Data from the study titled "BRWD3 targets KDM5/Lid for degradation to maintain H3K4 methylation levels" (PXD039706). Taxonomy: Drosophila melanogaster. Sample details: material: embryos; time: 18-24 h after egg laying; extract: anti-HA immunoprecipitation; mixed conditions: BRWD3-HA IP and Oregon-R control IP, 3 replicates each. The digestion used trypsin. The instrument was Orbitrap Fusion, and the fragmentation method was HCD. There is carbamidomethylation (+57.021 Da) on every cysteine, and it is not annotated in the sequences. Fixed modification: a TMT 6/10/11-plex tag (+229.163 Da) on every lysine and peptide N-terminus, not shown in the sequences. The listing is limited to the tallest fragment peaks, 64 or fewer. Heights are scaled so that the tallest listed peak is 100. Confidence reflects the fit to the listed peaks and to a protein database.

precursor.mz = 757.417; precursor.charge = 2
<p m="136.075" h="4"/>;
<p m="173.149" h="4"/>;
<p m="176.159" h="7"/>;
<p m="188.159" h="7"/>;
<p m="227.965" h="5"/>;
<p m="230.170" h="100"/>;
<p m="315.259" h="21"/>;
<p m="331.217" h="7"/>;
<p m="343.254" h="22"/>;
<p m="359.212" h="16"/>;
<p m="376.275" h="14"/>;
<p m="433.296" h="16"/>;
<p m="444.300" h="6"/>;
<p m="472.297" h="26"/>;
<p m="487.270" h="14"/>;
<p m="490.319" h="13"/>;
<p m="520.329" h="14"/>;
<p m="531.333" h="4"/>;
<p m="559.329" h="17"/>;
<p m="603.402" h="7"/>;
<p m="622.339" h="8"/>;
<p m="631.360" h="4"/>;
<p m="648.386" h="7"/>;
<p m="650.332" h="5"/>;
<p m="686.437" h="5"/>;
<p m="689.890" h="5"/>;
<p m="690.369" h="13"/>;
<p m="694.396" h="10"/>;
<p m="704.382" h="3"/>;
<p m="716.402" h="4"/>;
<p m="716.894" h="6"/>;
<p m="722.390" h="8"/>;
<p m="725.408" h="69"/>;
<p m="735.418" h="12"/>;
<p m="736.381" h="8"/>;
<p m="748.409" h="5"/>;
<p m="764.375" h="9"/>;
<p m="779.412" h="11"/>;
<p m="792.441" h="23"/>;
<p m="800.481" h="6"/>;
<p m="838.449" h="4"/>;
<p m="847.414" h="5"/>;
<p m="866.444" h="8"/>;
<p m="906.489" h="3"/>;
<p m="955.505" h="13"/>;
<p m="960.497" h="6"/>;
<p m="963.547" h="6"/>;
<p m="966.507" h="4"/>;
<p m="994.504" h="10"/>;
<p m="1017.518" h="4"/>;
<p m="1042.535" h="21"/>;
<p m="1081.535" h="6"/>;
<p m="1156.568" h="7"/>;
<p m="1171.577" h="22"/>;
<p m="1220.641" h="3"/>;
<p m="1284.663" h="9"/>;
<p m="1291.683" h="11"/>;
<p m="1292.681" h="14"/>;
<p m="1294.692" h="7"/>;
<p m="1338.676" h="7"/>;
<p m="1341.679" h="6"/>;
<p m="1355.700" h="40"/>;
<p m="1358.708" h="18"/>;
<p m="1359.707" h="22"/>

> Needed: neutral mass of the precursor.
Using (m/z − 1.00728) × 2, the mass is 1512.819 Da.

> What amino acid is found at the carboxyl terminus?
Lysine, K.

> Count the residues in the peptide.
10 amino acid residues.

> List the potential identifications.
IESYGSQSGK 0.99

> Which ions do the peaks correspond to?
  136.075 Imm-Y
  230.170 tag ion
  315.259 a1
  343.254 b1
  376.275 y1
  433.296 y2
  444.300 a2
  472.297 b2
  520.329 y3
  531.333 a3
  559.329 b3
  631.360 y4-NH3
  648.386 y4
  694.396 a4
  704.382 b4-H2O
  722.390 b4
  735.418 y5
  748.409 prec-H2O++
  779.412 b5
  792.441 y6
  838.449 a6
  866.444 b6
  955.505 y7
  966.507 a7
  994.504 b7
  1042.535 y8
  1081.535 b8
  1171.577 y9

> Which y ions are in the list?
y1, y2, y3, y4, y5, y6, y7, y8 and y9.

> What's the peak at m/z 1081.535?
For m/z 1081.535, the assignment is b8: the first 8 residues (IESYGSQS), charge 1+.